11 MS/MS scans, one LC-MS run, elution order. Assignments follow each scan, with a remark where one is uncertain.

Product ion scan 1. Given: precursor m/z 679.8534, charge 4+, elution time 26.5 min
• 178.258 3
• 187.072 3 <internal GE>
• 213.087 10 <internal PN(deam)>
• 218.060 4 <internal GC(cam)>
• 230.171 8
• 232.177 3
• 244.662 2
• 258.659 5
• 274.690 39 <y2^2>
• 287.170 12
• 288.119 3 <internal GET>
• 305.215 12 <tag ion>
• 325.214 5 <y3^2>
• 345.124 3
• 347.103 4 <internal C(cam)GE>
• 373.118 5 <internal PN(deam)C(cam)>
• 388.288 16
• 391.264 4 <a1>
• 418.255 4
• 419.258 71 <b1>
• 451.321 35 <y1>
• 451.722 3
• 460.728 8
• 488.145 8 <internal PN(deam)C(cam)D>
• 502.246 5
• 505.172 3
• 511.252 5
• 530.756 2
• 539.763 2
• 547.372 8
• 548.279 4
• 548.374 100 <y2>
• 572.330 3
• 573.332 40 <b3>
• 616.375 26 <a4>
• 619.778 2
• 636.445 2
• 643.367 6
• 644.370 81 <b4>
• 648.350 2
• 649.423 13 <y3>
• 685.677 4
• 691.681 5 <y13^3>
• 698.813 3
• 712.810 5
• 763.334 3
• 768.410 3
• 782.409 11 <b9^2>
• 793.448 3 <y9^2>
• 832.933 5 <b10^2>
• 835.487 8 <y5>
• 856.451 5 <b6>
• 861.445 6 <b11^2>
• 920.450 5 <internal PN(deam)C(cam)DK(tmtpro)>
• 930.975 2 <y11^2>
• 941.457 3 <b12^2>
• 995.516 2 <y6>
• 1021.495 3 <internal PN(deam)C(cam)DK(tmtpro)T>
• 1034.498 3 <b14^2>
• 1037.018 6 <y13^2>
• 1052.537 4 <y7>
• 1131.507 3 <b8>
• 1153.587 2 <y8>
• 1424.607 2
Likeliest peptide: (tmtpro)-NPGAPN(deam)C(cam)DK(tmtpro)TGC(cam)GETPK(tmtpro) (confidence 98%)

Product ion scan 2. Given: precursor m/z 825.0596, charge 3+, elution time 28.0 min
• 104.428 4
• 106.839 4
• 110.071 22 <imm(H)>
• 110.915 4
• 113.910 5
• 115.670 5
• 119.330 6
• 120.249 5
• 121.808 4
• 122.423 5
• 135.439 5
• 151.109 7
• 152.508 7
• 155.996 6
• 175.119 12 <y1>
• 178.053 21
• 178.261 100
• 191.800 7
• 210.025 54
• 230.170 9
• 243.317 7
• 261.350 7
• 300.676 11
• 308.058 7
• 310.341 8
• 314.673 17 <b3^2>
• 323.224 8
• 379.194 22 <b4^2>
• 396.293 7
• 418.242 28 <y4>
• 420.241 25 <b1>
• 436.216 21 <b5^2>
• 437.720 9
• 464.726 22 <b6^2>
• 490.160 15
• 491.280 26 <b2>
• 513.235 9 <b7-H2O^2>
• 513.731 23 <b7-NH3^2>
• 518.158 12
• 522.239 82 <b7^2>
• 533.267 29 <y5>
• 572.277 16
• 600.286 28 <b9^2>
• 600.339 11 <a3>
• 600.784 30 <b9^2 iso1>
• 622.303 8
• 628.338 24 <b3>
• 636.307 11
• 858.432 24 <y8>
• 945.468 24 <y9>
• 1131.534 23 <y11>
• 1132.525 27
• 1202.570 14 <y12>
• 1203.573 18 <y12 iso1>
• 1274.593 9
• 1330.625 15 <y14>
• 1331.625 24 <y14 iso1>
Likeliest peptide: (tmtpro)-DAHENGDVGAAGESPLDDTAAR at M+1 (confidence 99%)

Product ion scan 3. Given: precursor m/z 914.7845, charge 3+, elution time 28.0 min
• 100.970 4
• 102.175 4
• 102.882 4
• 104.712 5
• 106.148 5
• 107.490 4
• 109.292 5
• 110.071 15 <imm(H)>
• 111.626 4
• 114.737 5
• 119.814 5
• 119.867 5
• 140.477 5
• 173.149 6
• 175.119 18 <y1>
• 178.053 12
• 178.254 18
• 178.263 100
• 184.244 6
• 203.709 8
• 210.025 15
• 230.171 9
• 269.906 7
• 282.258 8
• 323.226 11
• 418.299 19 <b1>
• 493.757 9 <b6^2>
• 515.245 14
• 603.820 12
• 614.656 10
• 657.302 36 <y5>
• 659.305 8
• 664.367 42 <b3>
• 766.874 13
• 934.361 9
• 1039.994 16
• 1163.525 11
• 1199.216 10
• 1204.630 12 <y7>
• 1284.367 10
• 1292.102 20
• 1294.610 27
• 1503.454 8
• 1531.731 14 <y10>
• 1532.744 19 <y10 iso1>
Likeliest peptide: (tmtpro)-LMDHGQSHPDDK(tmtpro)DMYSTR at M+1 (confidence 90%)

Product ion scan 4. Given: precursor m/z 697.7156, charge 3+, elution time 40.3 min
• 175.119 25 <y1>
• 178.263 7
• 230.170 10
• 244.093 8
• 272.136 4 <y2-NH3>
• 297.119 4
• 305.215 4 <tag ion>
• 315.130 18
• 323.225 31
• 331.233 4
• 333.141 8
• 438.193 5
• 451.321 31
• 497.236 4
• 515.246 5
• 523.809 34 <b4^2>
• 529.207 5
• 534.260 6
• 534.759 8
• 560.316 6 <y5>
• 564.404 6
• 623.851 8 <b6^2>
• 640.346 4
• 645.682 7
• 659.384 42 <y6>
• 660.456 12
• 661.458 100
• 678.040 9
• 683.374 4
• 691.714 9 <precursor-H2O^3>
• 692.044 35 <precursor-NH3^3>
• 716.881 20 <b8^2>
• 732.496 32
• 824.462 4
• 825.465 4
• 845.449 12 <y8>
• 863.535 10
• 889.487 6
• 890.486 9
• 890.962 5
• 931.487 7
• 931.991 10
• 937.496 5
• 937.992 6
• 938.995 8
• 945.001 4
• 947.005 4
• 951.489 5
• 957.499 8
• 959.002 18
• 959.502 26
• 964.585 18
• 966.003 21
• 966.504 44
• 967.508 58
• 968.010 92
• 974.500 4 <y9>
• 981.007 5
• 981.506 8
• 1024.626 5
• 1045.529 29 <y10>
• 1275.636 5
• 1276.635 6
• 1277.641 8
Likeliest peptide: (tmtpro)-K(tmtpro)ATDAEADVASLNR, carrying a sodium ion in place of a proton (+21.982 Da) at an undetermined site (confidence 40%); else anything else (confidence 60%)

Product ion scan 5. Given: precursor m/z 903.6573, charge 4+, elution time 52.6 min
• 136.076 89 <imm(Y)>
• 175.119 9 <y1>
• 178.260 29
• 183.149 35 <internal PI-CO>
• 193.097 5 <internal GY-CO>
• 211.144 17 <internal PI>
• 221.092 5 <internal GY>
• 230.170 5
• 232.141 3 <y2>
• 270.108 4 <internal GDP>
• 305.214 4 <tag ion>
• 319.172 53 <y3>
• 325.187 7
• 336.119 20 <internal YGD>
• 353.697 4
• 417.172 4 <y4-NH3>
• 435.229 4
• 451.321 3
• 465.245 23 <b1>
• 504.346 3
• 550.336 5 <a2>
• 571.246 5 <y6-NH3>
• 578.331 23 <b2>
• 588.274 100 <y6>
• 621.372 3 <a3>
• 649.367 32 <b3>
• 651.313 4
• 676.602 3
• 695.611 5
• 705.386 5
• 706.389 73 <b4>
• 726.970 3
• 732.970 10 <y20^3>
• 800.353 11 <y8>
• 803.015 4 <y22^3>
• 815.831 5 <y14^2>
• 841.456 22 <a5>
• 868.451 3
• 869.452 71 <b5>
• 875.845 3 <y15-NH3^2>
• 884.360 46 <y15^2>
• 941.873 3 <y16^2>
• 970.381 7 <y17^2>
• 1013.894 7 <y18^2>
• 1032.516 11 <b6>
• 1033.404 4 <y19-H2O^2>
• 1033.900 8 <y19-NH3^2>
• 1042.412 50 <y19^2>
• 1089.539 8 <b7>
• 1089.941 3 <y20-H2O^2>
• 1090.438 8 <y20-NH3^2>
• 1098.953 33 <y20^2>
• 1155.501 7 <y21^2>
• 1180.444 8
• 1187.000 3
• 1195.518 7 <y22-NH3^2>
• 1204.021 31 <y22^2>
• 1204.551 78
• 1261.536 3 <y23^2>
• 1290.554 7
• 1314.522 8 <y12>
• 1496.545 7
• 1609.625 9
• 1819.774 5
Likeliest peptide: (tmtpro)-C(cam)LAGYYGDPIIGSGDHC(cam)RPC(cam)PC(cam)PDGPDSGR at M+1 (confidence 99%)

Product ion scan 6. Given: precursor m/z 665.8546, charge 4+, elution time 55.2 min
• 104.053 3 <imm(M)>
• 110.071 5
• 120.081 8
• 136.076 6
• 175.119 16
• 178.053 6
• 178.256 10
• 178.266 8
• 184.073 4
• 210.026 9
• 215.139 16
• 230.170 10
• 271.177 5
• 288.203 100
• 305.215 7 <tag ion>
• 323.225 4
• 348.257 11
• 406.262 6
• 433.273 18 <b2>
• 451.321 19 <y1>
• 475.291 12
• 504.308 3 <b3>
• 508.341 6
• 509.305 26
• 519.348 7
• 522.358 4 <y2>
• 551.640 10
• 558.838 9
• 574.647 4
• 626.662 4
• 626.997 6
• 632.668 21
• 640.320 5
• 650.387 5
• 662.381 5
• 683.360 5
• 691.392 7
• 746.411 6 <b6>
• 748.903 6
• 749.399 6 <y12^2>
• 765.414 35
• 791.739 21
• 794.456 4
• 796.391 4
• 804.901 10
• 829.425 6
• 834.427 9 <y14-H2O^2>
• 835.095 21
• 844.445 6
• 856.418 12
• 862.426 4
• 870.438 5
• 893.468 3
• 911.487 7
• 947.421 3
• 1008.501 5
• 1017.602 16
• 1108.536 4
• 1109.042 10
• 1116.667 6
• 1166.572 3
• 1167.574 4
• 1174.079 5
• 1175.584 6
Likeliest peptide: (tmtpro)-GAAQGGLDTSNAALTGTMDTAK(tmtpro) at M+1 (confidence 65%); else anything else (confidence 35%)

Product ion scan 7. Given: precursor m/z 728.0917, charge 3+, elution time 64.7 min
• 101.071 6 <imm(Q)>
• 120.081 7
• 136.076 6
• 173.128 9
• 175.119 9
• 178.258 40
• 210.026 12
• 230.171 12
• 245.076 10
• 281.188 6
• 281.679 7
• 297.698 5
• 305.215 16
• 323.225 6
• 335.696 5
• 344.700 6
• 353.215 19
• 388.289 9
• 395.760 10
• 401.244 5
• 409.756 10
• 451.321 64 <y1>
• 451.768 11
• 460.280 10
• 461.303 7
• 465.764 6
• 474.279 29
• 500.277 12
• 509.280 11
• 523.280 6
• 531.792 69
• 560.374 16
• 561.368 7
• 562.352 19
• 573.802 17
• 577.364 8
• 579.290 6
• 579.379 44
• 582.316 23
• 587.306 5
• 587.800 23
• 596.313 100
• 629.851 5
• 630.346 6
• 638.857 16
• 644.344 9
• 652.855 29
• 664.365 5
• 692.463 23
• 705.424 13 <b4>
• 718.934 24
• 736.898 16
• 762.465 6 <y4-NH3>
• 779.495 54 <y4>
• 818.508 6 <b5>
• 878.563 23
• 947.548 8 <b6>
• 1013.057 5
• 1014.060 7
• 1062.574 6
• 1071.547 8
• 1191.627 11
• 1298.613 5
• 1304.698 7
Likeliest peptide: (tmtpro)-SEALLELVQDQSLK(tmtpro) at M+1 (confidence 60%); else (tmtpro)-SEALLELVQ(deam)DQSLK(tmtpro) (confidence 5%); else anything else (confidence 35%)
Either deamidation, or the instrument picked a heavier isotope.

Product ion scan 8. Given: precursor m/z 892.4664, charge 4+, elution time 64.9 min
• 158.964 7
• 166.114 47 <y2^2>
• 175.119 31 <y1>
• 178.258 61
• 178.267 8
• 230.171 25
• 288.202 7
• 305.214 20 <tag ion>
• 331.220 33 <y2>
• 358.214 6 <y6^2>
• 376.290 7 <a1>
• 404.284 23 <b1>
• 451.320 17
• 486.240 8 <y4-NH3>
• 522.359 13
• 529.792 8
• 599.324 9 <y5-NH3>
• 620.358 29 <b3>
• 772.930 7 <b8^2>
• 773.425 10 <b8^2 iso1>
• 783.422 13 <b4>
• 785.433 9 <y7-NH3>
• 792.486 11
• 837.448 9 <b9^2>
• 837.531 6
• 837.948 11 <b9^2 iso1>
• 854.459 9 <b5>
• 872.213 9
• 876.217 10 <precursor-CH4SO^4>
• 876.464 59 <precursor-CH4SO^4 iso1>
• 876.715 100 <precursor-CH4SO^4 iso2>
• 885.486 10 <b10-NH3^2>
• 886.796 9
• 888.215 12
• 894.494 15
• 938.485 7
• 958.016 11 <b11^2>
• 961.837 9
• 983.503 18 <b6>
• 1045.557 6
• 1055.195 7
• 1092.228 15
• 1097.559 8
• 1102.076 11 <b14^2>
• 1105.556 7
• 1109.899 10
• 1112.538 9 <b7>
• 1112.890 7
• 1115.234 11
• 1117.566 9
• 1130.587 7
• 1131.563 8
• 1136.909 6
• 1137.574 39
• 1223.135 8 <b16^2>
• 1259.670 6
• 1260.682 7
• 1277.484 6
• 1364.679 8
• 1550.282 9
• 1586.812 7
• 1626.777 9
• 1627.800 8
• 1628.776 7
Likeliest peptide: (tmtpro)-VTDYAEEK(tmtpro)EIQSSNLETAM(ox)SVIGDRR at M+1 (confidence 99%)

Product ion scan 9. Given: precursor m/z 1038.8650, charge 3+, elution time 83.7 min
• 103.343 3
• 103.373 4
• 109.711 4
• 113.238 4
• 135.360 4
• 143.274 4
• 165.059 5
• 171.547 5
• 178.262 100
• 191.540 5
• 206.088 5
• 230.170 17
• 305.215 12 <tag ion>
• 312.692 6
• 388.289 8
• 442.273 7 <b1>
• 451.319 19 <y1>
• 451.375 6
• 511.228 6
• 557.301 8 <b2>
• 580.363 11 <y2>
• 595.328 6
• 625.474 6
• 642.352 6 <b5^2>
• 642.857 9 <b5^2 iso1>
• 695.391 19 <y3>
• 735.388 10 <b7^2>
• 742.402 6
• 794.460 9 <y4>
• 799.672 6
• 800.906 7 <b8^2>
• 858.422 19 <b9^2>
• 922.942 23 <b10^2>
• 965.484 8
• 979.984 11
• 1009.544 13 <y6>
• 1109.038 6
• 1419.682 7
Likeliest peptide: (tmtpro)-HDK(tmtpro)YMADMDELFSQVDEK(tmtpro) at M+1 (confidence 99%)

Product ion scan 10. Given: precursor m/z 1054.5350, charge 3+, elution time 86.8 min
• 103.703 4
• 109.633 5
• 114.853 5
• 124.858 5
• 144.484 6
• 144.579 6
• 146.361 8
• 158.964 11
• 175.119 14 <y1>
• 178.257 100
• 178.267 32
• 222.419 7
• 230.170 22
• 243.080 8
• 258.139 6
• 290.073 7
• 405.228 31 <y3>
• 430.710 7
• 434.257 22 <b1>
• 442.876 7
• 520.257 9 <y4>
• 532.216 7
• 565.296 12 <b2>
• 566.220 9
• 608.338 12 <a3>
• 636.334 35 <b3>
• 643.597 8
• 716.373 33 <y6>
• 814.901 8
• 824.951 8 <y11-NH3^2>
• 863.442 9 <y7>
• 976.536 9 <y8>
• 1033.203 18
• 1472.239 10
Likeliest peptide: (tmtpro)-EMAPNM(ox)AEWDQK(tmtpro)ELFPVDVMR at M+1 (confidence 70%); else (tmtpro)-EMAPNMAEW(ox)DQK(tmtpro)ELFPVDVMR at M+1 (confidence 15%); else (tmtpro)-EMAP(ox)NMAEWDQK(tmtpro)ELFPVDVMR at M+1 (confidence 5%)
Too few site-determining ions to place the modification firmly.

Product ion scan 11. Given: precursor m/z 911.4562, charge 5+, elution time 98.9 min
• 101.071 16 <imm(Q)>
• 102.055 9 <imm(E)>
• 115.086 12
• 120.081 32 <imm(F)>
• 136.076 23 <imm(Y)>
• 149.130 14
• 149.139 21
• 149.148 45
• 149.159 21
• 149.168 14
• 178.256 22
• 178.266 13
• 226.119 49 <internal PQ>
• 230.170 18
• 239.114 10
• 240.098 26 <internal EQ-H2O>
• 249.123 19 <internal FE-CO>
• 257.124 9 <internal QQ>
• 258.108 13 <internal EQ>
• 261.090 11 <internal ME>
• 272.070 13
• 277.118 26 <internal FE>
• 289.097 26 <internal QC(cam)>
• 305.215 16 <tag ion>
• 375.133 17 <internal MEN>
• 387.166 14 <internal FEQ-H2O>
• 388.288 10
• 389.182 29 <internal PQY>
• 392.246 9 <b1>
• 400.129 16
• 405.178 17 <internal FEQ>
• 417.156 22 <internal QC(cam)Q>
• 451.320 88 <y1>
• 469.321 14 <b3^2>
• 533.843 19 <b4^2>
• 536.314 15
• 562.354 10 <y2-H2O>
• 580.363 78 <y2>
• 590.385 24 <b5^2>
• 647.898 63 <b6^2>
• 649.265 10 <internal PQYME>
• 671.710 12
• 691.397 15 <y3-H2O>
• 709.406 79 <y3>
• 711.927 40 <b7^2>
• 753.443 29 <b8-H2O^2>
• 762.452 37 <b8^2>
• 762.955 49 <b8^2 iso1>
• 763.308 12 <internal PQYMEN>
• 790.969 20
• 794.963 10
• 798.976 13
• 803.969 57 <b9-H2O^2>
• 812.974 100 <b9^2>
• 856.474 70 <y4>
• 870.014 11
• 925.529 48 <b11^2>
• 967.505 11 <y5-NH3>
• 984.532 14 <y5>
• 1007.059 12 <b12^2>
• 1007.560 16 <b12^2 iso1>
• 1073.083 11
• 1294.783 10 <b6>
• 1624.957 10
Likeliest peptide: (tmtpro)-SLK(tmtpro)ELDQTTPQYMENMEQVFEQC(cam)QQFEEK(tmtpro) at M+3 (confidence 90%); else (tmtpro)-SLK(tmtpro)ELDQTTPQYMEN(deam)MEQVFEQC(cam)QQFEEK(tmtpro) at M+2 (confidence 5%)
Either deamidation, or the instrument picked a heavier isotope.

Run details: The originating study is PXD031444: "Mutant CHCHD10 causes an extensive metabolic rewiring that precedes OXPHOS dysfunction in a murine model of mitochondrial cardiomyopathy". Source organism: Mus musculus. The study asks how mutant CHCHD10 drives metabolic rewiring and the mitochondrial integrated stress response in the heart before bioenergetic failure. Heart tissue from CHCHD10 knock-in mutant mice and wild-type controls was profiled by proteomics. Recorded for this sample: material: heart. Digestion was done with trypsin. Instrument: Orbitrap Fusion Lumos (fragmentation by HCD).